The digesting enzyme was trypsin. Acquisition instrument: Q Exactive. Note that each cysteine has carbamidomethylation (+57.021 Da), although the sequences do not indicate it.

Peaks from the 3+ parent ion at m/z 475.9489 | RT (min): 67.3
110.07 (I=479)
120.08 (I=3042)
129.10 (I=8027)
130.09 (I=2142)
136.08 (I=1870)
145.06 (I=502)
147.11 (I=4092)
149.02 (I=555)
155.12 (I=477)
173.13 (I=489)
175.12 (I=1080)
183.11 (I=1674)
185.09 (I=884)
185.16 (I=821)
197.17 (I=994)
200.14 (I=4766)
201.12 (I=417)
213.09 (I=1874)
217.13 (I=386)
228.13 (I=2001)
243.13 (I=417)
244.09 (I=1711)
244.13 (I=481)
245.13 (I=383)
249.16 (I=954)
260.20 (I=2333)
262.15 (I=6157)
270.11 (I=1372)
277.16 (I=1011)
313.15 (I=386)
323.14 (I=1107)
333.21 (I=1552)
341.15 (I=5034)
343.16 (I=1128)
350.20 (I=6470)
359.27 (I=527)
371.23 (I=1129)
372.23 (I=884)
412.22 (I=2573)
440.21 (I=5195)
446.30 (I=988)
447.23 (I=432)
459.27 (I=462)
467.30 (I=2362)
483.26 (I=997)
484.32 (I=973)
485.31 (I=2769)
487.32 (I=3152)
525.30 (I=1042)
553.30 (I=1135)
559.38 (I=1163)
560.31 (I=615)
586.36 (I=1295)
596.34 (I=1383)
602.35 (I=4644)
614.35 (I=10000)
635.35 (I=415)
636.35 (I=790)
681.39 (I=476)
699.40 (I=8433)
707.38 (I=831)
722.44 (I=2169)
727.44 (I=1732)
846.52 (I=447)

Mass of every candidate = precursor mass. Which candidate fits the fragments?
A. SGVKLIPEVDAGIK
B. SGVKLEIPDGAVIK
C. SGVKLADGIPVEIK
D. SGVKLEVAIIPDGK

Which one? B, SGVKLEIPDGAVIK.

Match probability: 99%
Annotated peaks: 129.10 is y1-H2O; 130.09 is y1-NH3; 145.06 is b2; 147.11 is y1; 185.09 is int(PD-CO); 213.09 is int(PD); 243.13 is int(LE); 244.09 is int(DGA); 244.13 is b3; 260.20 is y2; 270.11 is int(PDG); 341.15 is int(PDGA); 343.16 is int(DGAV); 350.20 is y7++; 359.27 is y3; 371.23 is int(KLE); 372.23 is b4; 440.21 is int(PDGAV); 467.30 is b5-H2O; 484.32 is int(KLEI); 485.31 is b5; 487.32 is y5; 586.36 is a6; 596.34 is b6-H2O; 602.35 is y6; 614.35 is b6; 681.39 is y7-H2O; 699.40 is y7; 727.44 is b7
Likely interfering peptide: NLYIISVK (2+), giving 228.13 is b2; 333.21 is y3; 446.30 is y4; 559.38 is y5; 722.44 is y6